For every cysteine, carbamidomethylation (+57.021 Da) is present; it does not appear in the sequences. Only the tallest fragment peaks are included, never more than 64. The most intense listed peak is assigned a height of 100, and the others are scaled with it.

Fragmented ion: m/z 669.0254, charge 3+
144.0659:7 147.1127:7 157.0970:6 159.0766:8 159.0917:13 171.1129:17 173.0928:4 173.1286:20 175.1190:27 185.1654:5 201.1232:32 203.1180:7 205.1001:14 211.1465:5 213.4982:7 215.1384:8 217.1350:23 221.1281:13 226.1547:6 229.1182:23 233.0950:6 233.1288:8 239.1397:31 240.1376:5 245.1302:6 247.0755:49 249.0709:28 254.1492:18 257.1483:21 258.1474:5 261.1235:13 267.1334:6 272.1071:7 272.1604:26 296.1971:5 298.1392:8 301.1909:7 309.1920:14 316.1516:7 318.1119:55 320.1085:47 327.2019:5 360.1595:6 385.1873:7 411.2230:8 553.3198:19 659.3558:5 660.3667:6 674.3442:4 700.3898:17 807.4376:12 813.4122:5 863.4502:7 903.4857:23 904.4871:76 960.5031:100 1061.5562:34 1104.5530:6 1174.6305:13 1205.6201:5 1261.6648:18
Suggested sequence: LGTMIDLSITPYFHQLR
Probability: 0.99
Modifications: none
Elemental formula: C92H145N23O25S
Calculated monoisotopic mass: 2004.0503 Da
Error: +2.0 ppm
Intensity explained: 33%
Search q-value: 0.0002
Precursor neutral mass: 2004.054 Da
Order not shown by the fragments: L1-G2, M4-L7, H14-L16
Fragment annotation: y1 = 175.1190, y4 = 553.3198, y5 = 700.3898, y6 = 863.4502, y7 = 960.5031, y8 = 1061.5562, y9 = 1174.6305, y10 = 1261.6648, b2 = 171.1129, b3 = 272.1604, b3-18 = 254.1492, b4-18 = 385.1873, b8-18 = 813.4122, internal DLS-18 = 298.1392, internal DLS = 316.1516, internal MID = 360.1595

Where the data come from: The sample was prepared from Microbacterium sp. Enzyme used for proteolysis: trypsin. The measurements were made on Q Exactive HF.